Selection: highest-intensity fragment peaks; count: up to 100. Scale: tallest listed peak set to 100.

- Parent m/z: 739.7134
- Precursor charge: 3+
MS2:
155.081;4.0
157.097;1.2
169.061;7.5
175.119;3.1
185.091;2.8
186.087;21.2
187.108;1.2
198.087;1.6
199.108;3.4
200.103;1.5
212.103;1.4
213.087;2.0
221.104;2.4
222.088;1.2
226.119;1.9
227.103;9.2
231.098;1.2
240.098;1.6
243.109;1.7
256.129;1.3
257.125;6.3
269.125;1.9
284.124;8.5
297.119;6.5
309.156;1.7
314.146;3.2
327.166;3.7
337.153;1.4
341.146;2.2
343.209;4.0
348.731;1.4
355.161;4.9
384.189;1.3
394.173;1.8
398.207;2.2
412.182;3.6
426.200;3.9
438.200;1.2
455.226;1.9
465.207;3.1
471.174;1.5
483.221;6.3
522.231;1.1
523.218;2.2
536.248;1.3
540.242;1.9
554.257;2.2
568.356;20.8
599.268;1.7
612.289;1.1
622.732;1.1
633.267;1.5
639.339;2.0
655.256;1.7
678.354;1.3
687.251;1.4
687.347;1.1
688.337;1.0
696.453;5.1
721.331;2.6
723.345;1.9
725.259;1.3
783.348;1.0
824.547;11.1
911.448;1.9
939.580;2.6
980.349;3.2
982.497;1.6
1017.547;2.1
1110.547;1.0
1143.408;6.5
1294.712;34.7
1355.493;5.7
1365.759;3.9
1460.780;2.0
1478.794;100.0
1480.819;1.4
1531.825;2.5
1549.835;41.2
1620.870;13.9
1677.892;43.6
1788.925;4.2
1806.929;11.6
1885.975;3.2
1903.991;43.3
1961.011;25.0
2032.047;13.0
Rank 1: GQAGPEGAAP(ox)APEEDKKPKPAR (90%)
Chemical formula: C94H153N29O33
Precursor mass error: -0.1 ppm
Explained intensity: 86%
Cleavages seen: 16 of 21
Neutral mass: 2216.118 Da
Order not shown by the fragments: G1-Q2, P12-E14, P18-K19, P20-A21
Ions assigned: [(155.081, "internal GP"), (157.097, "internal AP(ox)-CO"), (169.061, "b2-NH3"), (175.119, "y1"), (185.091, "internal AP(ox)"), (186.087, "b2"), (199.108, "internal PE-CO"), (200.103, "internal QA"), (226.119, "internal AGP"), (227.103, "internal PE"), (240.098, "b3-NH3"), (256.129, "internal AAP(ox)"), (257.125, "b3"), (284.124, "internal GPE"), (297.119, "b4-NH3"), (314.146, "b4"), (327.166, "internal AAP(ox)A"), (341.146, "internal GPEG"), (343.209, "y3"), (348.731, "y6++"), (355.161, "internal AGPE"), (394.173, "b5-NH3"), (426.200, "internal PEGAA"), (471.174, "internal PEED"), (522.231, "b6-H2O"), (523.218, "b6-NH3"), (540.242, "b6"), (568.356, "y5"), (599.268, "internal PEEDK"), (655.256, "internal P(ox)APEED"), (696.453, "y6"), (721.331, "b9-H2O"), (824.547, "y7"), (939.580, "y8"), (1294.712, "y11"), (1365.759, "y12"), (1460.780, "y13-H2O"), (1478.794, "y13"), (1531.825, "y14-H2O"), (1549.835, "y14"), (1620.870, "y15"), (1677.892, "y16"), (1788.925, "y17-H2O"), (1806.929, "y17"), (1885.975, "y18-H2O"), (1903.991, "y18"), (1961.011, "y19"), (2032.047, "y20")]

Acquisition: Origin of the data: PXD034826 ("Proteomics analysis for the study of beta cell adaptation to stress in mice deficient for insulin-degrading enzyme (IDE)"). Organism: Mus musculus. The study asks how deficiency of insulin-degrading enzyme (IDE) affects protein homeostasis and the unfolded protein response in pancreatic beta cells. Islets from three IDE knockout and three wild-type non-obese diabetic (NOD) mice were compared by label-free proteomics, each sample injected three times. Recorded for this sample: strain: NOD; material: pancreatic islets. The proteins underwent trypsin digestion. Acquired on timsTOF. These are deconvoluted peaks, so an ion of higher charge, the precursor included, can appear at its 1+ m/z.